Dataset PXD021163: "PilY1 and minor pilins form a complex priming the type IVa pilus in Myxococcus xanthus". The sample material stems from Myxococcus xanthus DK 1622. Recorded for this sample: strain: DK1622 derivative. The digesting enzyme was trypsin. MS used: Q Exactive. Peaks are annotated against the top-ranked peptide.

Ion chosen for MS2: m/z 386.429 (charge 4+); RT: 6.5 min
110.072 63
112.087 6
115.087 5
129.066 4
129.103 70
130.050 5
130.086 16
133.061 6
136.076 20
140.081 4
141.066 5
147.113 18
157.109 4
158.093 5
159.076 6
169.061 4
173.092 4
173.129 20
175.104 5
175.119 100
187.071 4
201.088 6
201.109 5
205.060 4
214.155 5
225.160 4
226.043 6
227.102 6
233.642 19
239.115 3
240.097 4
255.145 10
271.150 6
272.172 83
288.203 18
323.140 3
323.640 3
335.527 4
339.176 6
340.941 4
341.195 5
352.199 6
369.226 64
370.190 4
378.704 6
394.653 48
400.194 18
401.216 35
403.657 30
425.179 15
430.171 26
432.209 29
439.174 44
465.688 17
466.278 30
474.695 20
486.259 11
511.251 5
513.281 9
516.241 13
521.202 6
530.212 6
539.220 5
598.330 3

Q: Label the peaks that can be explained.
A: y1+ +R (175.119); y2+ +P (272.172); y3+ +P (369.226); y4+ +P (466.278); y4++ (233.642); b7++ (403.657); b8++ +A (439.174); b9++ +A (474.695); b10++ +E (539.220); y1-H2O+ (157.109); y1-NH3+ (158.093); y2-NH3+ (255.145); y3-NH3+ (352.199); b7-H2O++ (394.653); b8-H2O++ (430.171); b9-H2O++ (465.688); b10-H2O++ (530.212); DA-CO internal (159.076); AT internal (173.092); DA internal (187.071); AE internal (201.088); EP internal (227.102); TH internal (239.115); DHAT internal (425.179); immonium H (110.072); immonium R-NH3 (112.087)

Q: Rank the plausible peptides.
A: EDHATHDAAEPPPR
Reliability: 99%

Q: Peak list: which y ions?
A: y1, y2, y3 and y4.

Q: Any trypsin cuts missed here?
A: Missed sites: 0.